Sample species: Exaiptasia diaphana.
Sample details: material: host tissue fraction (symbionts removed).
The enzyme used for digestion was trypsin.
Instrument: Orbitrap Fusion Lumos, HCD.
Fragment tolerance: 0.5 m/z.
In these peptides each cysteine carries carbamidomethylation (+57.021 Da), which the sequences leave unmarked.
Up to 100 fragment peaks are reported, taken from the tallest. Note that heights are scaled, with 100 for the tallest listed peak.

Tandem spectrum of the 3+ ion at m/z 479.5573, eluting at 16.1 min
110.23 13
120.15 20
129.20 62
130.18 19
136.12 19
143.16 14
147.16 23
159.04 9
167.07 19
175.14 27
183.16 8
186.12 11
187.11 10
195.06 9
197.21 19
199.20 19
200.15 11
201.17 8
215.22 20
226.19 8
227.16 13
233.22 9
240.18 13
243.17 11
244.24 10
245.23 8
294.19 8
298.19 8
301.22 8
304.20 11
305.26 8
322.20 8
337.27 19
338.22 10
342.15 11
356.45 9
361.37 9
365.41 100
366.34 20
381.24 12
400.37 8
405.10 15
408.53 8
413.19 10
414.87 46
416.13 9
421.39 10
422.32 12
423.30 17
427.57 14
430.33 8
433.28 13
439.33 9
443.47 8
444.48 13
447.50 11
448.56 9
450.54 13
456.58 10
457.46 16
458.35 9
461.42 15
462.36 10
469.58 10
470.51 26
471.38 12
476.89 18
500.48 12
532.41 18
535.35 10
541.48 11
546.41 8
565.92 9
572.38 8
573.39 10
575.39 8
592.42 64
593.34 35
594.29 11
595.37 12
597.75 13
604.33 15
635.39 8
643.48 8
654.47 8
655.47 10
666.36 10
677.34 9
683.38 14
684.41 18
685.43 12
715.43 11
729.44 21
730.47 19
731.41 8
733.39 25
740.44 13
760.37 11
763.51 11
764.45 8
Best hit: ELLEKM[Oxidation]DEEER
Est. probability: 90%
Calculated monoisotopic mass: 1435.6501 Da; Explained intensity: 9%; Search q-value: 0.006; Protein match: Clathrin light chain (A0A913XW21); Taxon: Exaiptasia diaphana; Order not fixed by the main ion series: K5-M6, D7-E8
Interpreted peaks:
175.14,y1
243.17,b2
304.20,y2
433.28,y3
476.89,y7 2+
541.48,y8 2+
597.75,y9 2+
654.47,y10 2+
677.34,y5
760.37,b6